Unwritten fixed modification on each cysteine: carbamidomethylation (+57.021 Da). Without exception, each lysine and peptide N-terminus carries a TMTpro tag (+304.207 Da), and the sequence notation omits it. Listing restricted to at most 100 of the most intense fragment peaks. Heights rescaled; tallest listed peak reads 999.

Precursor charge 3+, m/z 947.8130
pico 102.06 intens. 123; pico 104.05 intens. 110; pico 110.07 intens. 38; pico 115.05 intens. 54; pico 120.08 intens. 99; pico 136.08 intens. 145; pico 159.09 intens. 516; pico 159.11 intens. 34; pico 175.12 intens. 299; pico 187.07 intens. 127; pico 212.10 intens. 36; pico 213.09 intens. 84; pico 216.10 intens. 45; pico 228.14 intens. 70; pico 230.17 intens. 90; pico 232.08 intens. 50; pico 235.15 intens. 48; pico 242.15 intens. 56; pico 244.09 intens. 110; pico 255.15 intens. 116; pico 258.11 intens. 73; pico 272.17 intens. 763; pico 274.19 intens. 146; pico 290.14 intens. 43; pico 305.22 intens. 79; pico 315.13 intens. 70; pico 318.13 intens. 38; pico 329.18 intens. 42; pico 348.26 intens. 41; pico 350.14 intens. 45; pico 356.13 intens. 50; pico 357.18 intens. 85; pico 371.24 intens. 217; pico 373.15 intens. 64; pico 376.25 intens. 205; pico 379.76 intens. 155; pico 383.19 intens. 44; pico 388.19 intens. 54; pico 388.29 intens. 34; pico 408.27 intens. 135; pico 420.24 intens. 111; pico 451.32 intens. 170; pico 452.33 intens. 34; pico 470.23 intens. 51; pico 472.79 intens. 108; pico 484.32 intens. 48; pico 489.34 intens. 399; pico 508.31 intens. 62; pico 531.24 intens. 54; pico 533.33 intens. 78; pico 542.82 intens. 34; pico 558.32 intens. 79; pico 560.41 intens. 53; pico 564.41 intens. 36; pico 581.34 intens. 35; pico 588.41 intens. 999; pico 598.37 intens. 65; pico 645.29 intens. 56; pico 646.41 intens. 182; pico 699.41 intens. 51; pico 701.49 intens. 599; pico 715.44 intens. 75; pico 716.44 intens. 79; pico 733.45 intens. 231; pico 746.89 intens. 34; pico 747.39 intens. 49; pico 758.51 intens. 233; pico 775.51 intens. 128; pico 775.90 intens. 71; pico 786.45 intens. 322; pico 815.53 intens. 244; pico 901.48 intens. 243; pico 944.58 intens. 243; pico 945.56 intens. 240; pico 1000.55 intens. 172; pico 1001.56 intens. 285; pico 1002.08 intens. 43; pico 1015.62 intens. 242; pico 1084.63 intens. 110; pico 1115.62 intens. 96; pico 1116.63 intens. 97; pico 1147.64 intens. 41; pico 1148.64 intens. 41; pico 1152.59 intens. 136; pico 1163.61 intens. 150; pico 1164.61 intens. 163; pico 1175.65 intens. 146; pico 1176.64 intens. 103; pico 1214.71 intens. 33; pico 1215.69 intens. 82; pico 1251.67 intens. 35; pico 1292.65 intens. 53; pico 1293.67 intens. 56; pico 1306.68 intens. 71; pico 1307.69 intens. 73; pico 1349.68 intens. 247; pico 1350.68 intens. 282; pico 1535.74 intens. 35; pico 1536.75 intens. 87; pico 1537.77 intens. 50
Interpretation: ALVIGGEACMWGEYVDSTNLVPR
Match confidence: very high
Intensity explained: 66%
Source protein: Beta-hexosaminidase subunit alpha (Hexa, P29416)
Location: 449-471
Observed mass: 2840.417 Da
Order not fixed by the main ion series: none
Fragment ions: imm. E = 102.06 | imm. M = 104.05 | int GG = 115.05 | imm. Y = 136.08 | imm. W = 159.09 | y1 = 175.12 | int GE = 187.07 | int TN = 216.10 | int NL = 228.14 | int AC = 232.08 | y2-NH3 = 255.15 | int GEA = 258.11 | y2 = 272.17 | int MW-CO = 290.14 | intact tag = 305.22 | int GGEA = 315.13 | int MW = 318.13 | int TNL = 329.18 | a1 = 348.26 | int GEY = 350.14 | int IGGE = 357.18 | y3 = 371.24 | int WGE = 373.15 | b1 = 376.25 | y4 = 484.32 | b2 = 489.34 | a3 = 560.41 | y5-NH3 = 581.34 | b3 = 588.41 | y5 = 598.37 | y6 = 699.41 | b4 = 701.49 | b5 = 758.51 | y7 = 786.45 | b6 = 815.53 | y8 = 901.48 | b7 = 944.58 | y9 = 1000.55 | b8 = 1015.62 | y10 = 1163.61 | y10 iso1 = 1164.61 | b9 = 1175.65 | y11 = 1292.65 | b10 = 1306.68 | b10 iso1 = 1307.69 | y12 = 1349.68 | y12 iso1 = 1350.68 | y13 = 1535.74

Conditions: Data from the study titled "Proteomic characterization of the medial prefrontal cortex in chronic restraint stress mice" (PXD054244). Species of origin: Mus musculus. Sample conditions: material: medial prefrontal cortex. The peptides result from digestion with trypsin. The instrument in this experiment was Orbitrap Fusion Lumos.